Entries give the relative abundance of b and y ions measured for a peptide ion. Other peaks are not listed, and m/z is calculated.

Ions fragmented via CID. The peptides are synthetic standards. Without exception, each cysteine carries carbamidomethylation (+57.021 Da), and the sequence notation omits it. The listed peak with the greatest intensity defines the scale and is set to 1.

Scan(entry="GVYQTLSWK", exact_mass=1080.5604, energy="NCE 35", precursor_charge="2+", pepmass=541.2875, data=[(157.097, 0.010, "b2"), (320.160, 0.060, "b3"), (333.192, 0.090, "y2"), (420.224, 0.360, "y3"), (448.219, 0.050, "b4"), (463.243, 1.000, "y7++"), (533.308, 0.130, "y4"), (549.267, 0.040, "b5"), (634.356, 0.250, "y5"), (662.351, 0.200, "b6"), (749.383, 0.120, "b7"), (762.414, 0.200, "y6"), (925.478, 0.340, "y7"), (935.462, 0.050, "b8")])

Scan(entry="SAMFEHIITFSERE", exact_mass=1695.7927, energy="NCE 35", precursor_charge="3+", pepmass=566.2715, data=[(290.117, 0.030, "b3"), (304.162, 0.020, "y2"), (334.156, 0.070, "y5++"), (384.680, 0.100, "y6++"), (408.689, 0.030, "b7++"), (433.204, 0.080, "y3"), (437.185, 0.030, "b4"), (441.222, 0.020, "y7++"), (465.231, 0.170, "b8++"), (497.764, 0.030, "y8++"), (515.755, 0.110, "b9++"), (520.236, 0.230, "y4"), (589.289, 0.070, "b10++"), (630.815, 0.090, "y10++"), (632.805, 0.060, "b11++"), (667.305, 0.180, "y5"), (697.326, 0.020, "b12++"), (703.287, 0.070, "b6"), (704.349, 0.380, "y11++"), (768.352, 0.310, "y6"), (769.869, 1.000, "y12++"), (775.377, 0.350, "b13++"), (805.388, 0.030, "y13++"), (816.371, 0.100, "b7"), (881.436, 0.030, "y7"), (929.455, 0.070, "b8"), (1030.503, 0.030, "b9")])

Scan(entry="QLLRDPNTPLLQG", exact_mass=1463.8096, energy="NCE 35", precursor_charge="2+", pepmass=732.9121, data=[(242.150, 0.068, "b2"), (317.182, 0.110, "y3"), (355.234, 0.055, "b3"), (469.756, 0.027, "b8++"), (511.335, 0.219, "b4"), (518.283, 0.041, "b9++"), (527.319, 0.904, "y5"), (555.799, 0.014, "y10++"), (574.825, 0.247, "b10++"), (612.341, 0.041, "y11++"), (626.362, 0.274, "b5"), (628.366, 0.123, "y6"), (631.367, 0.589, "b11++"), (668.883, 0.055, "y12++"), (695.396, 1.000, "b12++"), (723.415, 0.041, "b6"), (837.458, 0.110, "b7"), (839.462, 0.274, "y8"), (938.505, 0.959, "b8"), (954.489, 0.192, "y9"), (1035.558, 0.027, "b9"), (1110.590, 0.110, "y10"), (1148.642, 0.219, "b10"), (1223.674, 0.110, "y11"), (1261.726, 0.425, "b11")])

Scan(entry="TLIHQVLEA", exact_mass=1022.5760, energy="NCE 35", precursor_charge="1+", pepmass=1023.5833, data=[(465.282, 0.080, "b4"), (559.309, 0.010, "y5"), (593.341, 0.220, "b5"), (692.409, 0.500, "b6"), (696.367, 0.130, "y6"), (805.493, 0.470, "b7"), (809.452, 0.050, "y7"), (934.536, 1.000, "b8")])

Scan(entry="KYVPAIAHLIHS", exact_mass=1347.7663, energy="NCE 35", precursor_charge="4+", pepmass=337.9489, data=[(244.647, 0.180, "b4++"), (264.157, 0.070, "y7+++"), (280.166, 0.040, "b5++"), (292.166, 0.030, "b2"), (303.672, 0.050, "y5++"), (320.187, 0.670, "y9+++"), (391.234, 0.320, "b3"), (395.732, 1.000, "y7++"), (415.249, 0.020, "b11+++"), (431.251, 0.510, "y8++"), (469.277, 0.020, "y4"), (479.777, 0.440, "y9++"), (488.287, 0.090, "b4"), (559.324, 0.060, "b5")])

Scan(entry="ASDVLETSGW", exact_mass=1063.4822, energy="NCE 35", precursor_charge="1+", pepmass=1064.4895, data=[(349.151, 0.045, "y3"), (373.172, 0.060, "b4"), (450.198, 0.134, "y4"), (486.256, 0.179, "b5"), (579.241, 0.373, "y5"), (615.298, 0.702, "b6"), (692.325, 0.388, "y6"), (716.346, 0.642, "b7"), (791.393, 0.090, "y7"), (803.378, 0.880, "b8"), (860.400, 1.000, "b9"), (906.420, 0.060, "y8")])

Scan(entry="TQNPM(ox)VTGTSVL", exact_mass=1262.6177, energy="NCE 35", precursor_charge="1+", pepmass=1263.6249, data=[(441.209, 0.010, "b4"), (577.319, 0.030, "y6"), (588.245, 0.040, "b5"), (687.313, 0.300, "b6"), (788.361, 0.260, "b7"), (823.423, 0.020, "y8"), (845.382, 0.090, "b8"), (920.476, 0.720, "y9"), (946.430, 0.350, "b9"), (1033.462, 0.280, "b10"), (1034.519, 0.300, "y10"), (1132.530, 1.000, "b11")])

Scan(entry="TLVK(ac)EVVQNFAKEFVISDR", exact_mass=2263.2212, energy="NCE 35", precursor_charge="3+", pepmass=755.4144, data=[(215.139, 0.011, "b2"), (242.660, 0.056, "b4++"), (245.635, 0.011, "y4++"), (290.146, 0.011, "y2"), (295.169, 0.011, "y5++"), (314.207, 0.045, "b3"), (356.716, 0.022, "b6++"), (377.178, 0.146, "y3"), (406.250, 0.022, "b7++"), (433.224, 0.034, "y7++"), (470.279, 0.011, "b8++"), (484.313, 0.090, "b4"), (490.262, 0.315, "y4"), (497.272, 0.135, "y8++"), (527.301, 0.034, "b9++"), (532.790, 0.101, "y9++"), (589.330, 0.258, "y5"), (600.835, 0.056, "b10++"), (606.325, 0.281, "y10++"), (613.356, 0.101, "b5"), (636.353, 0.045, "b11++"), (663.346, 0.315, "y11++"), (700.401, 0.045, "b12++"), (712.424, 0.169, "b6"), (727.375, 0.562, "y12++"), (736.399, 0.315, "y6"), (764.922, 0.202, "b13++"), (776.910, 0.225, "y13++"), (811.492, 0.135, "b7"), (826.444, 0.303, "y14++"), (838.456, 0.225, "b14++"), (865.441, 0.180, "y7"), (887.991, 0.180, "b15++"), (890.965, 0.753, "y15++"), (939.551, 0.090, "b8"), (944.533, 0.112, "b16++"), (976.018, 0.427, "y16++"), (988.049, 0.079, "b17++"), (993.536, 0.056, "y8"), (1025.552, 1.000, "y17++"), (1045.562, 0.056, "b18++"), (1053.594, 0.067, "b9"), (1064.573, 0.022, "y9"), (1082.094, 0.022, "y18++"), (1200.662, 0.079, "b10"), (1271.699, 0.090, "b11")])

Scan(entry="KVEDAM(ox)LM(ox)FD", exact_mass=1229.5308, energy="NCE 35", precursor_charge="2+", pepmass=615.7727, data=[(228.171, 0.030, "b2"), (281.113, 0.460, "y2"), (357.213, 0.090, "b3"), (428.149, 0.180, "y3"), (472.240, 0.070, "b4"), (475.720, 0.330, "b8++"), (541.233, 0.200, "y4"), (543.277, 0.140, "b5"), (549.254, 0.670, "b9++"), (688.268, 0.140, "y5"), (690.313, 0.300, "b6"), (759.305, 0.060, "y6"), (803.397, 0.380, "b7"), (874.332, 0.120, "y7"), (950.432, 1.000, "b8"), (1003.375, 0.050, "y8"), (1097.501, 0.030, "b9"), (1102.443, 0.070, "y9")])

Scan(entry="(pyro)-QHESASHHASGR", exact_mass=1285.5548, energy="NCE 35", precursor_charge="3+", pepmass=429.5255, data=[(249.098, 0.600, "b2"), (264.138, 0.580, "y5++"), (319.172, 0.210, "y3"), (332.667, 0.230, "y6++"), (376.183, 0.270, "y7++"), (378.141, 0.240, "b3"), (380.654, 0.060, "b7++"), (390.210, 0.740, "y4"), (411.702, 0.770, "y8++"), (449.184, 0.190, "b8++"), (455.218, 1.000, "y9++"), (465.173, 0.060, "b4"), (484.702, 0.080, "b9++"), (519.739, 0.830, "y10++"), (527.268, 0.350, "y5"), (528.218, 0.120, "b10++"), (536.210, 0.010, "b5"), (623.242, 0.060, "b6"), (664.327, 0.020, "y6"), (751.359, 0.010, "y7"), (760.301, 0.130, "b7"), (822.397, 0.010, "y8")])

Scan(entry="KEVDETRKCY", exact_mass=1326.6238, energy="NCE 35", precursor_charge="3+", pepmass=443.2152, data=[(182.081, 0.021, "y1"), (342.112, 0.062, "y2"), (364.181, 1.000, "y5++"), (428.703, 0.490, "y6++"), (472.240, 0.094, "b4"), (486.216, 0.073, "y7++"), (493.767, 0.042, "b8++"), (535.750, 0.354, "y8++"), (573.782, 0.146, "b9++"), (600.272, 0.906, "y9++"), (601.283, 0.104, "b5"), (858.432, 0.010, "b7")])

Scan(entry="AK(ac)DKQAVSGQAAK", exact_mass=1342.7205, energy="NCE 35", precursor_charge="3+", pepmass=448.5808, data=[(147.113, 0.020, "y1"), (218.150, 0.010, "y2"), (242.150, 0.050, "b2"), (243.140, 0.010, "b4++"), (281.153, 0.100, "y6++"), (289.187, 0.020, "y3"), (307.169, 0.020, "b5++"), (330.687, 0.100, "y7++"), (342.687, 0.280, "b6++"), (357.177, 0.040, "b3"), (366.206, 0.020, "y8++"), (392.222, 0.550, "b7++"), (417.246, 0.040, "y4"), (430.235, 0.060, "y9++"), (435.738, 0.190, "b8++"), (464.248, 0.010, "b9++"), (474.267, 0.230, "y5"), (485.272, 0.050, "b4"), (494.283, 0.020, "y10++"), (528.278, 0.020, "b10++"), (551.796, 0.200, "y11++"), (561.299, 1.000, "y6"), (563.796, 0.080, "b11++"), (599.315, 0.080, "b12++"), (613.330, 0.050, "b5"), (636.849, 0.040, "y12++"), (660.367, 0.140, "y7"), (684.367, 0.280, "b6"), (731.405, 0.030, "y8"), (783.436, 0.060, "b7")])